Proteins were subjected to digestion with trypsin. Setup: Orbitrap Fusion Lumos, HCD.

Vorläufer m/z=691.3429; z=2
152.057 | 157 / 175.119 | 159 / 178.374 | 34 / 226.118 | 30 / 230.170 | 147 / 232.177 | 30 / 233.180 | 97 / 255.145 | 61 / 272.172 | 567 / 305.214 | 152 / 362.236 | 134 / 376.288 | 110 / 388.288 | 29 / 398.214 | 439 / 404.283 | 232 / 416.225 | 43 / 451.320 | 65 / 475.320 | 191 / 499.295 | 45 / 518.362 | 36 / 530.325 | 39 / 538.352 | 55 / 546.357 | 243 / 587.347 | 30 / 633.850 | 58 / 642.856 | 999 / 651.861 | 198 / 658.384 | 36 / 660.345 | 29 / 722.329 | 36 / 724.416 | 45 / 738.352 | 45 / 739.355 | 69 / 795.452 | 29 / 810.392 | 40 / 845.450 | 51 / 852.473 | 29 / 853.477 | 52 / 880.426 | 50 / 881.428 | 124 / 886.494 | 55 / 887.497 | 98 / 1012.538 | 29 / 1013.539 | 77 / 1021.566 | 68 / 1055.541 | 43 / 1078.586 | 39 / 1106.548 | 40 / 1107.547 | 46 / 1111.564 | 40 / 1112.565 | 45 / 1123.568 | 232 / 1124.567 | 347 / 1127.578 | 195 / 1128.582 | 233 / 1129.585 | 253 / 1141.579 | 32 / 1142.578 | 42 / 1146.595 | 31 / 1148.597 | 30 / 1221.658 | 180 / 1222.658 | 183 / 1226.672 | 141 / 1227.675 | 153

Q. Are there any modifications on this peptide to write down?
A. Yes, namely a TMTpro tag on the N-terminus and phosphorylation on S8.

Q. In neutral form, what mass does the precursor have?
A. 1380.671 Da, obtained as 2 × (m/z − 1.00728).

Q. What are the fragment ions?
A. {"175.119": "y1", "272.172": "y2", "404.283": "b1", "475.320": "b2", "546.357": "b3", "886.494": "b6", "255.145": "y2-17", "398.214": "y4-98", "738.352": "y7-98", "880.426": "y9-98", "1012.538": "b8-98", "376.288": "a1", "518.362": "a3", "305.214": "intact tag"}

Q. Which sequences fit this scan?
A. [TMTpro]-VAAPQDGS[Phospho]PR
Confidence in the match: confident, 99%